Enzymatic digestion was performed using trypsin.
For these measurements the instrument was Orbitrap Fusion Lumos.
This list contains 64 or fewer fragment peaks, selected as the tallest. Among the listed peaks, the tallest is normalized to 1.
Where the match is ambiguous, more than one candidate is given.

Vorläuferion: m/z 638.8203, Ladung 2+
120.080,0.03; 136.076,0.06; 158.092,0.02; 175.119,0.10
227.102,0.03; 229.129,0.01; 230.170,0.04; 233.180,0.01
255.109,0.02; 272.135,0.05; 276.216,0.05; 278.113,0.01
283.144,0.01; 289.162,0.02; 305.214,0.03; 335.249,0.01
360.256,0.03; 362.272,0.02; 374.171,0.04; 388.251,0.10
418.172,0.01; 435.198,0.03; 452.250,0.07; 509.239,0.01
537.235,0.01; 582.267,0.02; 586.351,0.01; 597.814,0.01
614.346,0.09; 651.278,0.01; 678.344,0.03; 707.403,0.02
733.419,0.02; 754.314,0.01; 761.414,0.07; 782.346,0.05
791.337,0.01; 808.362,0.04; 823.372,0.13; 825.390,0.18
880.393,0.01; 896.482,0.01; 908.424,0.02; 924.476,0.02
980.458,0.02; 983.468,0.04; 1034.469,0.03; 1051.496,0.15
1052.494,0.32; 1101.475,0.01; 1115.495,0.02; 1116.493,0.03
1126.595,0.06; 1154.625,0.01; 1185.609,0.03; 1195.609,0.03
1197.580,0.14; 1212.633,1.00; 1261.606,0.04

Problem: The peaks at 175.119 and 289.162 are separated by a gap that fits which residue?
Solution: Peak-to-peak difference 114.043; matches asparagine (N), residue mass 114.043.

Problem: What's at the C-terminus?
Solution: R (arginine).

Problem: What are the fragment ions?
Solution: 175.12 -> y(1)+; 289.16 -> y(2)+; 825.39 -> y(6)+; 452.25 -> b(1)+; 678.34 -> b(3)+; 158.09 -> y(1)-NH3+; 272.14 -> y(2)-NH3+; 435.20 -> y(3)-NH3+; 582.27 -> y(4)-NH3+; 808.36 -> y(6)-NH3+; 614.35 -> b(3)-CH4SO+; 761.41 -> b(4)-CH4SO+; 924.48 -> b(5)-CH4SO+; 120.08 -> imm. F; 136.08 -> imm. Y; 305.21 -> whole tag

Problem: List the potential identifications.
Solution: (tmtpro)-M(ox)PEFYNR (0.95)